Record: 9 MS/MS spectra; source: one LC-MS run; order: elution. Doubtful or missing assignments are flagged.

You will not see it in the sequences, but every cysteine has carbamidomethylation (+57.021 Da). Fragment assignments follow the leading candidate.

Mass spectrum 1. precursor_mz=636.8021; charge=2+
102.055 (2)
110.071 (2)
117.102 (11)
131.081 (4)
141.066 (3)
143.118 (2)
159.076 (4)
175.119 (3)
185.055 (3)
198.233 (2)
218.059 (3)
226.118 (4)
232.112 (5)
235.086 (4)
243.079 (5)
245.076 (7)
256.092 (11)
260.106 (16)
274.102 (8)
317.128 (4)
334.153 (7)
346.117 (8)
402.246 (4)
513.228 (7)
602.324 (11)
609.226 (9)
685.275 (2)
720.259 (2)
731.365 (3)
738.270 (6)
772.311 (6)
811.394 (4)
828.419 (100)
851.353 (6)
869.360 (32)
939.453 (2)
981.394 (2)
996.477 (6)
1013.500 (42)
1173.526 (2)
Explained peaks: E immonium (102.055) | y1 (175.119) | int CG (218.059) | int QP (226.118) | a2 (232.112) | b2 (260.106) | b3 (317.128) | int CGQ (346.117) | y3 (402.246) | y5 (602.324) | y6 (731.365) | y7-NH3 (811.394) | y7 (828.419) | y8-NH3 (939.453) | y9-NH3 (996.477) | y9 (1013.500) | y10 (1173.526)
Candidates: {"VCGQPEAENLR": "very strong"}
Precursor error: -2.5 ppm | Measured neutral mass: 1271.590 Da
Another precursor seems to contribute: ASDEPSGDHDEL [z=2] - b2 (159.076) | b3 (274.102) | y4 (513.228) | y6 (685.275) | y7 (772.311) | y8 (869.360)

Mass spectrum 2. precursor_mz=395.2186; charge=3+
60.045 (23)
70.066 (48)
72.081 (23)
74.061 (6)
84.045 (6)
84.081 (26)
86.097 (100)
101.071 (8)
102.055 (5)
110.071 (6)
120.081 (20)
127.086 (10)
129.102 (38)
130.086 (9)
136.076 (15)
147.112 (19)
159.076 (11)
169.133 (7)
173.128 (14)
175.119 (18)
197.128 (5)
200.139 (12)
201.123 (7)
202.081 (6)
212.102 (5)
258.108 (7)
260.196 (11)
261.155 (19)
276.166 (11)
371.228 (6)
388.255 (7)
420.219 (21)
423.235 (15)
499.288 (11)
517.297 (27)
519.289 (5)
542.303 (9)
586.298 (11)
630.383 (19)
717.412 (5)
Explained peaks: S immonium (60.045) | P immonium (70.066) | V immonium (72.081) | T immonium (74.061) | K-NH3 immonium (84.081) | L/I immonium (86.097) | y1 (175.119) | y4 (420.219) | y5 (519.289)
Candidates: {"DKPNLPVSTGR": "strong"}
Precursor error: -1.4 ppm | Species: Schistosoma mansoni | Measured neutral mass: 1182.634 Da

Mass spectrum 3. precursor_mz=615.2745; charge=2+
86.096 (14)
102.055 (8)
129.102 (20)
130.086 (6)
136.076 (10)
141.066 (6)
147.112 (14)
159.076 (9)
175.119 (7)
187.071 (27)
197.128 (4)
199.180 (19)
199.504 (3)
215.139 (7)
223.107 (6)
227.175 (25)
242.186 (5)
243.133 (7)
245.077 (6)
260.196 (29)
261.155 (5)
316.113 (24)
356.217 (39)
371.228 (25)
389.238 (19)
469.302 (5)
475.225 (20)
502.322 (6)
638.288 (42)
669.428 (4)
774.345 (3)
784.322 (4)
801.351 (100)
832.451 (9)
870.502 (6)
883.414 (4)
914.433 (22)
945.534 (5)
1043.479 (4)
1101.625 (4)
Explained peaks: L/I immonium (86.096) | E immonium (102.055) | Y immonium (136.076) | a2 (159.076) | y1 (175.119) | b2 (187.071) | int EI-CO (215.139) | int EI (243.133) | int DE (245.077) | b3 (316.113) | y4 (475.225) | y5 (638.288) | y6-NH3 (784.322) | y6 (801.351) | y7 (914.433) | y8 (1043.479)
Candidates: {"ADEIYYGNER": "very strong"}
Precursor error: -1.3 ppm | Species: Schistosoma mansoni | Measured neutral mass: 1228.534 Da
Another precursor seems to contribute: KGVLTAVSNVNK [z=2] - y1 (147.112) | y2 (261.155) | b7 (669.428) | y8 (832.451) | b9 (870.502) | y9 (945.534) | y11 (1101.625)

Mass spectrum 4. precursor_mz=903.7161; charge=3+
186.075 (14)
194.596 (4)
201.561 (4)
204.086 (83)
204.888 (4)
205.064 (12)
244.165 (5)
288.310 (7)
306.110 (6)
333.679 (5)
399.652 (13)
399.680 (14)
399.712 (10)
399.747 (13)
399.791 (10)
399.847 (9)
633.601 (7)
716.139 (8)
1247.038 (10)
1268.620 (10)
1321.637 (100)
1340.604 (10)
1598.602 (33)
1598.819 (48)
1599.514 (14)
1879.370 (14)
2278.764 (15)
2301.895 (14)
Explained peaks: b2 (205.064) | b3 (306.110)
Candidates: {"M[Oxidation]GTMSSFGPSHFSGPNSSTMQTSSSR": "weak"}
Measured neutral mass: 2708.126 Da

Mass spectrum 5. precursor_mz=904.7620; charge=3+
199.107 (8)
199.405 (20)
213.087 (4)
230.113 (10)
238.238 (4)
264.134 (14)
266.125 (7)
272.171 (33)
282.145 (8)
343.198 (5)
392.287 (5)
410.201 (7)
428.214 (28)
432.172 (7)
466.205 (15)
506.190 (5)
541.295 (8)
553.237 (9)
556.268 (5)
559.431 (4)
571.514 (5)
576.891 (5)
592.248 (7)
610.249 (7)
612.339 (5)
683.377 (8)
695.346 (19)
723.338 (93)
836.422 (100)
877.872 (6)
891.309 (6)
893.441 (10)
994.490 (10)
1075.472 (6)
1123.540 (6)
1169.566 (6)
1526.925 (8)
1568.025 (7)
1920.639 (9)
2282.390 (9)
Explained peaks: int PT (199.107) | int QT (230.113) | b3 (266.125) | int TQL (343.198) | int QPTT (428.214) | int QTSD (432.172) | b5 (466.205) | int PTTQL (541.295) | b6 (553.237) | b7-H2O (592.248) | b7 (610.249) | a8 (695.346) | b8 (723.338) | b9 (836.422) | b10 (893.441) | b11 (994.490) | b12 (1123.540)
Candidates: {"GAHEASGLIGTEGNSQTSDQPTTQLAAA": "strong"}
Precursor error: +0.3 ppm | Measured neutral mass: 2711.264 Da

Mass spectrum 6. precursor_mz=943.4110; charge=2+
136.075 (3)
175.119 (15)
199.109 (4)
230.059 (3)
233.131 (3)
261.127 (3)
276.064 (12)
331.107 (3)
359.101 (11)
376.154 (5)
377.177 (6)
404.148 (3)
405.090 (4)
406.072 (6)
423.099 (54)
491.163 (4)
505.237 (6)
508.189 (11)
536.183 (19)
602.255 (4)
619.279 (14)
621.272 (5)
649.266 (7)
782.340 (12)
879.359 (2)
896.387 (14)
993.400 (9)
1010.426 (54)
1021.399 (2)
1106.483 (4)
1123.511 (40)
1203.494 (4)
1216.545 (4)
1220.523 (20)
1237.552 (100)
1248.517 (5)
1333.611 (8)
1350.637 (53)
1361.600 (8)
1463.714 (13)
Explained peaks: Y immonium (136.075) | y1 (175.119) | int M[Oxidation]L-CO (233.131) | int M[Oxidation]L (261.127) | b2 (276.064) | b3-CH4SO (359.101) | int DM[Oxidation]L (376.154) | y3 (377.177) | b3-H2O (405.090) | b3 (423.099) | y4 (505.237) | a4 (508.189) | b4 (536.183) | y5-NH3 (602.255) | y5 (619.279) | a5 (621.272) | b5 (649.266) | y6 (782.340) | y7-NH3 (879.359) | y7 (896.387) | y8-NH3 (993.400) | y8 (1010.426) | y9-NH3 (1106.483) | y9 (1123.511) | y10-NH3 (1220.523) | y10 (1237.552) | y11-NH3 (1333.611) | y11 (1350.637) | y12 (1463.714)
Candidates: {"CDM[Oxidation]LLNLNNYNQSDR": "very strong"}
Precursor error: -1.1 ppm | Species: Schistosoma mansoni | Measured neutral mass: 1884.807 Da

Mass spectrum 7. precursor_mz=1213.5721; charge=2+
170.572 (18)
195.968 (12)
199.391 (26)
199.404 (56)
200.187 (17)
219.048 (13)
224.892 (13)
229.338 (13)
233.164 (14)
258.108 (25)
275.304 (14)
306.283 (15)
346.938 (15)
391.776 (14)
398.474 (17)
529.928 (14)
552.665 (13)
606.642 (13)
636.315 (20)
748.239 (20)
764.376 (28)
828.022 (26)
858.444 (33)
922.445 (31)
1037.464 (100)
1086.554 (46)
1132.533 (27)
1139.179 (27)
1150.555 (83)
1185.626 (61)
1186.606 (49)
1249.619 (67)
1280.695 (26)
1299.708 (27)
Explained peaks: a2 (233.164) | y5 (636.315) | y6 (764.376) | y8-CH4SO (858.444) | y8 (922.445) | y9 (1037.464) | y10-CH4SO (1086.554) | y10-H2O (1132.533) | y10 (1150.555) | y11-CH4SO (1185.626) | y11 (1249.619)
Candidates: {"LFQETGNCNLVIDSAQSM[Oxidation]NIR": "strong"}
Precursor error: -2.9 ppm | Measured neutral mass: 2425.130 Da

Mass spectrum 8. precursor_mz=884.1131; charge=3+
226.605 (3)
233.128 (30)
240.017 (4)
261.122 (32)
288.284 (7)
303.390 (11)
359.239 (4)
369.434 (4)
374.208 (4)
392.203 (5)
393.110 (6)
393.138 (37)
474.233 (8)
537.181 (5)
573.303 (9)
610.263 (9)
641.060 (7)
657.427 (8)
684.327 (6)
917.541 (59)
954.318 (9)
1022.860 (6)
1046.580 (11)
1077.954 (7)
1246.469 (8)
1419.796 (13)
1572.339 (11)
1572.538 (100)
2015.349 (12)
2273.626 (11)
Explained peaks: int IPY (374.208) | int PYVN (474.233) | int PYVNV (573.303) | y6 (657.427) | y8 (917.541) | y9 (1046.580) | y12 (1419.796)
Candidates: {"EQWTTIEDDIPYLEPYVNVVVK": "weak"}
Measured neutral mass: 2649.317 Da

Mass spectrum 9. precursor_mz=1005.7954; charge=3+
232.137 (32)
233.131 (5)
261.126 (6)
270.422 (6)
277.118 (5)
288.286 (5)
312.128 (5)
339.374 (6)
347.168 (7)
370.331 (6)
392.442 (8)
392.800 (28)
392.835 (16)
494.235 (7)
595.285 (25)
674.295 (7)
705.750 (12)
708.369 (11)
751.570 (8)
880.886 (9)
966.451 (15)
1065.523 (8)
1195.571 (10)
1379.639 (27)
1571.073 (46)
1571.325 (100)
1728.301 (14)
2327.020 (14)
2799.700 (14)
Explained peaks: y2 (232.137) | a2 (233.131) | b2 (261.126) | y3 (347.168) | y4 (494.235) | y5 (595.285) | y6 (708.369) | y8 (966.451) | y9 (1065.523) | y12 (1379.639)
Candidates: {"M[Oxidation]IIGDEELDQSFELGQEVEELTFDGR": "strong"}
Precursor error: -2.0 ppm | Measured neutral mass: 3014.364 Da

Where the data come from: Species of origin: Schistosoma mansoni. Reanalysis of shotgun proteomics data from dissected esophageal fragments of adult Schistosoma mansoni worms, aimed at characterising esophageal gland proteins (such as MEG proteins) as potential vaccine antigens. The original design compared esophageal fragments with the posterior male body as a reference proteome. Sample details: material: esophageal fragment of adult worm; time: adult, 45 days after mouse infection. The digestion used trypsin. MS/MS acquired on Q Exactive HF.